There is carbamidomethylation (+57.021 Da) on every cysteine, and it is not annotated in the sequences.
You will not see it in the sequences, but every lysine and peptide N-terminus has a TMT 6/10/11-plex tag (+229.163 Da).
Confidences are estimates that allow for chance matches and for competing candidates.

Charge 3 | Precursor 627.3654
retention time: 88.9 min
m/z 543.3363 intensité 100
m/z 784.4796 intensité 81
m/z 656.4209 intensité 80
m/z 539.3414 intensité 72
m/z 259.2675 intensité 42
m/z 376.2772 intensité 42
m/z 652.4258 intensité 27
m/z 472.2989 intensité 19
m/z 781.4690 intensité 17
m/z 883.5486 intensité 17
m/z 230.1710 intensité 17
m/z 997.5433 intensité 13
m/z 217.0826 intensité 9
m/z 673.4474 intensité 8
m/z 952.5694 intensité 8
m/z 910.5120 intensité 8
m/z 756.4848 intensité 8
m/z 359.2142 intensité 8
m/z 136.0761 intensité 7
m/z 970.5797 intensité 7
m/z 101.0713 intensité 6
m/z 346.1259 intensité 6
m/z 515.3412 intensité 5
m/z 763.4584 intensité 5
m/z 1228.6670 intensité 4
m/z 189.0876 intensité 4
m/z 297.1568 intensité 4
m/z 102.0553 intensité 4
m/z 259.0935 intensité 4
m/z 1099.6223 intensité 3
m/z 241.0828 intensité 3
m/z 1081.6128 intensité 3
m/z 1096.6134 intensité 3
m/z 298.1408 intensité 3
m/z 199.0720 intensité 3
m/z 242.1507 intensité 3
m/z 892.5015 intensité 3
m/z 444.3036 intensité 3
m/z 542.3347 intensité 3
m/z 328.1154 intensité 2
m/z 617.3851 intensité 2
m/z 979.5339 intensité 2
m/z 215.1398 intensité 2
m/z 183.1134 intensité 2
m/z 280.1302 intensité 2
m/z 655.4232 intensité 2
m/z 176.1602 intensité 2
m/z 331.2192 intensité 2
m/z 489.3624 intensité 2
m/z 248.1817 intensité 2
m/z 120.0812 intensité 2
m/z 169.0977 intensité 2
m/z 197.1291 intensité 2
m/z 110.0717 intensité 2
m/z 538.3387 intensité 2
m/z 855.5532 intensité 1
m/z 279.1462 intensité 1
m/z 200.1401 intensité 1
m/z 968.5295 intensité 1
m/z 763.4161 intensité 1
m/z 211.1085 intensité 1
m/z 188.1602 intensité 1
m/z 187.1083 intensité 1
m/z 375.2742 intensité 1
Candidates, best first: {"ELAIQVSEELYK": "99%"}
Modifications: only the fixed ones
Molecular formula: C80[13C]8H144N16[15N]2O26
Monoisotopic mass: 1879.0708 Da
Cleavages seen: 11 of 11
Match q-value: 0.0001
Protein match: DEAD-box ATP-dependent RNA helicase CshA (cshA, P96614)
Position in protein: 82-93
Neutral mass: 1879.074 Da
Stretches of unproven order: none
Peak annotations: 543.3363 b3+, 784.4796 b5+, 656.4209 b4+, 539.3414 y2+, 376.2772 y1+, 652.4258 y3+, 472.2989 b2+, 781.4690 y4+, 883.5486 b6+, 230.1710 whole tag, 997.5433 y6+, 217.0826 int(SE), 952.5694 b7-H2O+, 910.5120 y5+, 756.4848 a5+, 359.2142 b1+, 136.0761 Y immonium, 970.5797 b7+, 101.0713 Q immonium, 346.1259 int(SEE), 515.3412 a3+, 763.4584 y4-H2O+, 1228.6670 b9+, 189.0876 int(SE-CO), 102.0553 E immonium, 259.0935 int(EE), 1099.6223 b8+, 241.0828 int(EE-H2O), 1081.6128 b8-H2O+, 1096.6134 y7+, 199.0720 int(SE-H2O), 242.1507 int(IQ), 892.5015 y5-H2O+, 444.3036 a2+, 328.1154 int(SEE-H2O), 979.5339 y6-H2O+, 331.2192 a1+, 169.0977 int(VS-H2O), 855.5532 a6+, 187.1083 int(VS)

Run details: The biological source of the sample is Bacillus subtilis PY79. Sample details: strain: PY79; material: mature spores; extract: high pH reversed-phase peptide fraction; fraction: 3. Digestion was done with trypsin. Acquired on Orbitrap Fusion.